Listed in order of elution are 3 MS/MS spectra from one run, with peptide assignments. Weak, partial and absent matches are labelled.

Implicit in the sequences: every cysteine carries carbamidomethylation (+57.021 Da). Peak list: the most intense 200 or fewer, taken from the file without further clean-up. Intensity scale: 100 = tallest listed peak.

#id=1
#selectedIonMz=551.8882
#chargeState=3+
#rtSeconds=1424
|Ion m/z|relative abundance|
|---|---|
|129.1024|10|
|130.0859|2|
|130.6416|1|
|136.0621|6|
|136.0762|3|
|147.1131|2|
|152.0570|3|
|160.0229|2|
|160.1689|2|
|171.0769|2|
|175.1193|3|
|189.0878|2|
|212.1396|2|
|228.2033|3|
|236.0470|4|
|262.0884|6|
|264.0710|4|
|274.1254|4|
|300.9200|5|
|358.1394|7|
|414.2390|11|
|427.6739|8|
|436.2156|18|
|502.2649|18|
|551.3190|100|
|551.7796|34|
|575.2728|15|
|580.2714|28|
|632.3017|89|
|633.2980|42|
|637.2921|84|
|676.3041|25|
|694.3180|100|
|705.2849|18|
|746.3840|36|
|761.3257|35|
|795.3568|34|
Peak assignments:
* 175.12 = y1 +R
* 436.22 = y4 +SSS
* 580.27 = y6 +GS
* 637.29 = y7 +G
* 694.32 = y8 +G
* 795.36 = y9 +T
* 676.30 = y8-H2O
* 761.33 = b7-H3PO4
* 136.08 = imm(Y)
Putative peptide: GGS[Phospho]REYETGGGSSSSR
Match confidence: 0.85
Next best: none of these 0.15
Bond coverage: 6 of 15
Protein: RNA-binding protein 15 (Rbm15, Q0VBL3)
Protein's organism: Mus musculus

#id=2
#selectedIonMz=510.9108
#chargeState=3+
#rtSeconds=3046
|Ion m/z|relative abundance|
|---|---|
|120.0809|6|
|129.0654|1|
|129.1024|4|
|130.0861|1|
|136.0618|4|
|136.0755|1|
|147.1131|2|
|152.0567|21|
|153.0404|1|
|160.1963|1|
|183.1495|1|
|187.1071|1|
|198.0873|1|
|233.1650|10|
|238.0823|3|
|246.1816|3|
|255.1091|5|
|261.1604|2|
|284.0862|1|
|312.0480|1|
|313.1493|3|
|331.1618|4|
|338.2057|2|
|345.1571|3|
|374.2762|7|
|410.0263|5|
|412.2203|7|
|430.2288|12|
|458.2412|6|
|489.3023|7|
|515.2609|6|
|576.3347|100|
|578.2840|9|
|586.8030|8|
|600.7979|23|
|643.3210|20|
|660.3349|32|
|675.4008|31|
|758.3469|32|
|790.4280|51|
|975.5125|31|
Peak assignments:
* 147.11 = y1 +K
* 246.18 = y2 +V
* 374.28 = y3 +K
* 489.30 = y4 +D
* 576.33 = y5 +S
* 675.40 = y6 +V
* 338.21 = y6 2+
* 790.43 = y7 +D
* 975.51 = y9 +GQ
* 261.16 = b2 +LF
* 129.10 = y1-H2O
* 130.09 = y1-NH3
* 586.80 = y11-H3PO4 2+
* 660.33 = y12-H3PO4 2+
* 458.24 = b4-H3PO4
* 515.26 = b5-H3PO4
* 643.32 = b6-H3PO4
* 758.35 = b7-H3PO4
* 233.17 = a2
* 187.11 = VS internal
* 313.15 = SDK-H2O internal
* 331.16 = SDK internal
* 430.23 = VSDK internal
* 120.08 = imm(F)
Putative peptide: LFS[Phospho]QGQDVSDKVK
Match confidence: 0.99
Bond coverage: 9 of 12
Protein: Afadin (Afdn, Q9QZQ1)
Protein's organism: Mus musculus

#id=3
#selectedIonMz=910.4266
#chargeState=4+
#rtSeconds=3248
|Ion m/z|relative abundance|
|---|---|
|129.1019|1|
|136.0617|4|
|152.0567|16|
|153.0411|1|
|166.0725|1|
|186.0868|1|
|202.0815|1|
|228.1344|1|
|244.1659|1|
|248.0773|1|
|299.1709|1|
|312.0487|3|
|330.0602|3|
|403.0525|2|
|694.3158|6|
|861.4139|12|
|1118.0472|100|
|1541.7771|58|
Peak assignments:
* 244.17 = y2 +PK
* 1541.78 = y14
* 1118.05 = y21 2+
* 228.13 = b2 +IN
* 299.17 = b3 +A
* 129.10 = y1-H2O
* 186.09 = NA internal
* 202.08 = SN internal
Putative peptide: INAAVAS[Phospho]PEAASNQPEAASTHPVTTSTPEDLEQPK
Match confidence: 0.50
Next best: INAAVASPEAAS[Phospho]NQPEAASTHPVTTSTPEDLEQPK 0.10; none of these 0.40
These differ only in where the modification sits.

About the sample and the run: Sample from Mus musculus. The study asks how beta3-integrin on mural cells (pericytes) controls paracrine crosstalk with tumor cells. Phosphoproteomes were compared between wild-type and beta3-integrin-null pericytes, and between B16F0 melanoma cells treated for 24 hours with conditioned medium from wild-type or beta3-integrin-null pericytes. Conditions of this sample: extract: TiO2 phosphopeptide enrichment. Digested with trypsin. Data were collected on Q Exactive Plus.